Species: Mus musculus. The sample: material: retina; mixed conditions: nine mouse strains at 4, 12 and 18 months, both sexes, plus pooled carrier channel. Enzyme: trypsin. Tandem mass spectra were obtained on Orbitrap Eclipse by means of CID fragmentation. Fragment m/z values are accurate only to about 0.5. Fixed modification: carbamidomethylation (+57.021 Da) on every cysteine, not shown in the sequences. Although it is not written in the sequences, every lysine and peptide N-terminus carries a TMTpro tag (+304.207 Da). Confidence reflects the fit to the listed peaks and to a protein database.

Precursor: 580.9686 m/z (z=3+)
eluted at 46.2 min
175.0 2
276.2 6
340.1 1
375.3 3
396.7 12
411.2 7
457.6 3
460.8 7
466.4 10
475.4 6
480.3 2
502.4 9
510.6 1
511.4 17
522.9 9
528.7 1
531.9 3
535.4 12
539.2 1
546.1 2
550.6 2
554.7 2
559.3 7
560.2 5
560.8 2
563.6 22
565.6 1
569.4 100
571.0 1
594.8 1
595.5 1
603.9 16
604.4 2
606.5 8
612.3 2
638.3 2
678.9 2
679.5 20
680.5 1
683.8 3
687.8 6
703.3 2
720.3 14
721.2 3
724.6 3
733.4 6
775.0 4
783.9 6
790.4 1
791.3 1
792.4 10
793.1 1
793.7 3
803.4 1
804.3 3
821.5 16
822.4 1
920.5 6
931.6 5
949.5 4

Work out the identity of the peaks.
679.5 b4; 511.4 b7++; 603.9 b9++; 821.5 y7; 720.3 y6; 396.7 b5++; 535.4 y4; 792.4 b5; 466.4 y8-H2O++; 502.4 b7-H2O++; 522.9 y9-H2O++; 606.5 y5; 411.2 y7++; 559.3 b8-H2O++; 460.8 b6++; 920.5 b6; 783.9 b12++; 733.4 b11++; 276.2 y2; 775.0 b12-H2O++; 949.5 y8; 531.9 y9++; 375.3 y3; 724.6 b11-H2O++; 721.2 y6 isotope; 680.5 b4 isotope; 822.4 y7 isotope

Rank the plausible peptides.
1. TSADLQTNACVTR: 99%

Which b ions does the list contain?
b4, b5, b6, b7, b9, b11 and b12.

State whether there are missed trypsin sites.
No missed sites.

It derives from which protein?
Arsenite methyltransferase (As3mt, Q91WU5), residues 24 to 36.